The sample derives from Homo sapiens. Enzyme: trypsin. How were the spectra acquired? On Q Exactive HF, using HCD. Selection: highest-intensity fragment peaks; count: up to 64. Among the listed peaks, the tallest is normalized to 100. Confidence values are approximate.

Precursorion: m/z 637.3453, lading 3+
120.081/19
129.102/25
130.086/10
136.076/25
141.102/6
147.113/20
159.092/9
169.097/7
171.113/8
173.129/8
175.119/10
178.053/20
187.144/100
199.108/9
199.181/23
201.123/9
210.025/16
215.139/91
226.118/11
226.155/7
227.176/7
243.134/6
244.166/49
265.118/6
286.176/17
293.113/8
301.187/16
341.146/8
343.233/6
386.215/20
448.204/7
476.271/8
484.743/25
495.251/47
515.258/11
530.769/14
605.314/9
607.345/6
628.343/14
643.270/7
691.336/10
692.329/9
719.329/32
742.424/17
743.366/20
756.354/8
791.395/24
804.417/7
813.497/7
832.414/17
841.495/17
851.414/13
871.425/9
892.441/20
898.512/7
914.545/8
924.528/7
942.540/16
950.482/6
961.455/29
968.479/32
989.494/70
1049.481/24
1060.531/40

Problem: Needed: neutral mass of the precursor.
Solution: The m/z less the proton mass (1.00728), all multiplied by 3, is 1909.014 Da.

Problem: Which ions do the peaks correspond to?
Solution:
  120.081 immonium F
  175.119 y1
  386.215 y4
  484.743 y9²⁺
  515.258 y5
  628.343 y6
  742.424 b6
  743.366 y7
  813.497 a7
  841.495 b7
  871.425 y8
  914.545 a8
  924.528 b8-H2O
  942.540 b8
  968.479 y9

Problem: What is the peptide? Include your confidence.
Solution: FLREPVVTPQDLEGPGR
Est. probability: 99%
Competing matches: nothing close
Apparently also in the isolation window: TLAPTWEELSK, 2+, precursor 637.84. Ions: y1 147.113, b2 215.139, b3 286.176, y4 476.271, y5 605.314, y6 791.395, y7 892.441, y8 989.494, y9 1060.531